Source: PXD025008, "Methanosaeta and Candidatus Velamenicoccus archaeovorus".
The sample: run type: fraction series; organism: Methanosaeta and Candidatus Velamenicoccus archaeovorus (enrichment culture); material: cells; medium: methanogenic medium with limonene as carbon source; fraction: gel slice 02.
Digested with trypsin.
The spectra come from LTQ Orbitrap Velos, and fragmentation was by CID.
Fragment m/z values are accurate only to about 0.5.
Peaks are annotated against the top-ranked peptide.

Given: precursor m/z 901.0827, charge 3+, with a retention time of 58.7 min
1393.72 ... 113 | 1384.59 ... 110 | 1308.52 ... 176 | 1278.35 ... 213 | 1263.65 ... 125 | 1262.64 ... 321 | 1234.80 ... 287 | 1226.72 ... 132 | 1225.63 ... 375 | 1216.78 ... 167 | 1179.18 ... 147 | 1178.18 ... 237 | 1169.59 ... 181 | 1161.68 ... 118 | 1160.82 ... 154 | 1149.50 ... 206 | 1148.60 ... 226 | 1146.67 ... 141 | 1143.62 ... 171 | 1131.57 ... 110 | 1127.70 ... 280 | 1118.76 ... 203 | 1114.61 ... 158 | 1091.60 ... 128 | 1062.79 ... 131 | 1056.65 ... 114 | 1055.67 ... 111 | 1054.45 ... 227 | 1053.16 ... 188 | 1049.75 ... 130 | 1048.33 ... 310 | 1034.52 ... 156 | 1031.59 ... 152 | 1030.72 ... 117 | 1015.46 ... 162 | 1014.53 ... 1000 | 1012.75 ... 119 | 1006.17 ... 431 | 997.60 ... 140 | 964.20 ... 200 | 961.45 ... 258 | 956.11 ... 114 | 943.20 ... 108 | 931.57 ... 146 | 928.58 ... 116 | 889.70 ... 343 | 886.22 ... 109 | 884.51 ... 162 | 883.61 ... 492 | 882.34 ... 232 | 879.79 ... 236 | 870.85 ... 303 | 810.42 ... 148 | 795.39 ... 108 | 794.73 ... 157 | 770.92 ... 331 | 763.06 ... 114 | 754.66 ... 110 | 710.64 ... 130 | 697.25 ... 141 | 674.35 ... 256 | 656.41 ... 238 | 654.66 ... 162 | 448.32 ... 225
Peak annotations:
| m/z | ion |
|---|---|
| 448.32 | y(4) |
| 656.41 | b(6)-H2O |
| 674.35 | b(6) |
| 697.25 | y(12)²⁺ |
| 770.92 | y(13)²⁺ |
| 870.85 | y(15)²⁺ |
| 928.58 | y(16)²⁺ |
| 961.45 | b(9) |
| 964.20 | y(17)²⁺ |
| 1014.53 | y(18)²⁺ |
| 1034.52 | y(9) |
| 1114.61 | y(20)²⁺ |
| 1127.70 | b(20)²⁺ |
| 1131.57 | y(10)-NH3 |
| 1143.62 | b(11)-H2O |
| 1148.60 | y(10) |
| 1149.50 | y(10) 13C |
| 1178.18 | b(21)²⁺ |
| 1225.63 | b(22)-H2O²⁺ |
| 1234.80 | b(22)²⁺ |
| 1262.64 | y(11) |
| 1263.65 | y(11) 13C |
| 1278.35 | b(23)²⁺ |
| 1393.72 | y(12) |
Call: MTIQTVTADSIM[+15.9949]MNNEDNDITLSK, 98%
Chemical formula: C109H185N29O44S3; Theoretical neutral mass: 2700.2292 Da; Mass error: -1.1 ppm; Matched intensity: 47%; Bond coverage: 14 of 23; Precursor neutral mass: 2700.226 Da; Order not shown by the fragments: M1-Q4, T5-V6, S10-I11, E16-I20